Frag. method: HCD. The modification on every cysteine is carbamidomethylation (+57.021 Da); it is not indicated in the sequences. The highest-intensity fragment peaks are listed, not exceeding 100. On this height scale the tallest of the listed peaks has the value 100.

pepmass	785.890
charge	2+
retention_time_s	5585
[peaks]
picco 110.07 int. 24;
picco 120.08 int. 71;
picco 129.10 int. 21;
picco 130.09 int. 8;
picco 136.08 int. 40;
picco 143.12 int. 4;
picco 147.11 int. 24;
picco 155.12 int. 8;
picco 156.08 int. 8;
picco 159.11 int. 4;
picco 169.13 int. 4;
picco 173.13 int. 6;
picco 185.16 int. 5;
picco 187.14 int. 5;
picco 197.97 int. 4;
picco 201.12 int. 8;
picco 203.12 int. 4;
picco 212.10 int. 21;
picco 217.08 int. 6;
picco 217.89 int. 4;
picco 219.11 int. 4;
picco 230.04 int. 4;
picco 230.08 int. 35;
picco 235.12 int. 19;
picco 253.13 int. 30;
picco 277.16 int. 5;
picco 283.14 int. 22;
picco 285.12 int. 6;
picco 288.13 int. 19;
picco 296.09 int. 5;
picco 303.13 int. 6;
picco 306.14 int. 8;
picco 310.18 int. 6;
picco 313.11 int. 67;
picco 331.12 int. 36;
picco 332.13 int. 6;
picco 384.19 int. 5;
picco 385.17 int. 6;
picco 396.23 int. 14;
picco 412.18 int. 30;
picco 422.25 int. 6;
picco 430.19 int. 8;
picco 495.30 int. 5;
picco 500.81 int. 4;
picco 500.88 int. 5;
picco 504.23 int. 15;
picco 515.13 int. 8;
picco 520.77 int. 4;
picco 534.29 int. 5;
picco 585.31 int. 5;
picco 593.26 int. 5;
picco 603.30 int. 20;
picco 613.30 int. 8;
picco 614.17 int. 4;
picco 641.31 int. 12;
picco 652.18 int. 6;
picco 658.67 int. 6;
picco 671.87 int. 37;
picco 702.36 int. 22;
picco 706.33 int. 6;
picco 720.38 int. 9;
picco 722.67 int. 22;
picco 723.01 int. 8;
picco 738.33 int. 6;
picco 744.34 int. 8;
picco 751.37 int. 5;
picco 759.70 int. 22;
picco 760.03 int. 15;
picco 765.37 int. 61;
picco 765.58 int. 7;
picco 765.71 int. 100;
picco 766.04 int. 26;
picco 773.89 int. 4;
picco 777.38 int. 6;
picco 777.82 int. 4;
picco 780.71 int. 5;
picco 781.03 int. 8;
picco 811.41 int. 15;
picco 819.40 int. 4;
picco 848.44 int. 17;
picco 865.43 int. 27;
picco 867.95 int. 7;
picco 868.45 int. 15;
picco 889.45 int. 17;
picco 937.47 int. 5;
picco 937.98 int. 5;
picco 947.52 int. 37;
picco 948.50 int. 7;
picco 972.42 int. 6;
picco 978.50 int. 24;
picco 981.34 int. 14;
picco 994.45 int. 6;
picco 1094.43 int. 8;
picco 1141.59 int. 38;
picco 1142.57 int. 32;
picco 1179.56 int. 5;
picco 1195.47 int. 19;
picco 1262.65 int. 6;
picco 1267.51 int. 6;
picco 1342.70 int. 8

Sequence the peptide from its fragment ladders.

Precursor record: m/z 785.890 | charge 2+ | neutral mass 1569.765 Da.

y ions in order from the C-terminus, measured from water plus a proton (19.018):
y1 156.08: +137.06 = H
y2 253.13: +97.05 = P
y4 504.23: +251.10 = a gap that may be H + N (this step gives no order)
y5 603.30: +99.07 = V
y6 702.36: +99.06 = V
y7 865.43: +163.07 = Y
y8 978.50: +113.07 = L/I
Last y ion to MH+: 592.27 = an unresolved gap

b series read N-terminus first; origin at a proton (1.007):
b2 230.08: +229.07 = a gap that may be D + N (this step gives no order)
b3 331.12: +101.04 = T
b4 430.19: +99.07 = V
b5 593.26: +163.07 = Y
b6 706.33: +113.07 = L/I

What the steps support is <gap 229.07>TVYLYVV<gap 251.10>PH; they leave the rest open. Mass does not tell L from I, so L stands for either.

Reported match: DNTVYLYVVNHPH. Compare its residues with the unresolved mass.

Gap 229.07 -> DN (229.070)
Gap 251.10 -> NH (251.102)
Its calculated mass is 1569.758 Da, and the precursor gives 1569.765.

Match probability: 99%
Peak labels:
- Imm-H, 110.07
- Imm-Y, 136.08
- y1, 156.08
- b2, 230.08
- y2-H2O, 235.12
- y2, 253.13
- a3, 303.13
- b3-H2O, 313.11
- b3, 331.12
- b4-H2O, 412.18
- b4, 430.19
- y4, 504.23
- b5, 593.26
- y5, 603.30
- y6, 702.36
- b6, 706.33
- prec-NH3^2, 777.38
- y7, 865.43
- y8, 978.50
- y9, 1141.59